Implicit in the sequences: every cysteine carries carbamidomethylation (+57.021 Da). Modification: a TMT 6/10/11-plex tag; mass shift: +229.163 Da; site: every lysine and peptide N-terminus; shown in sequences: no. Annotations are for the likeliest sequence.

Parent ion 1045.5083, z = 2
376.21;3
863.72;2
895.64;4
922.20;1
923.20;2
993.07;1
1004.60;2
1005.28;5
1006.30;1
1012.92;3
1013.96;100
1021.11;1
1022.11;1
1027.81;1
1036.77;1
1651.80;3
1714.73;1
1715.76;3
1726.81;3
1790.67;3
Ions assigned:
ion	m/z
y1 +K	376.21
y13^2+	895.64
Rank 1: APNYSCVM(+15.99)TGSWDK, 90%
Monoisotopic mass: 2089.0014 Da; Explained intensity: 5%; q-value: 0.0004

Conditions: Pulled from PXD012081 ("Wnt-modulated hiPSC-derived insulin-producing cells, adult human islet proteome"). The sample was sourced from Homo sapiens. Recorded for this sample: run type: fraction series; material: hiPSC-derived pancreatic endocrine cells and adult pancreatic islets (mixed in TMT pool); extract: basic pH reversed-phase peptide fraction. Cleaved with trypsin. How were the spectra acquired? On Orbitrap Fusion, using CID. Fragment m/z values are accurate only to about 0.5.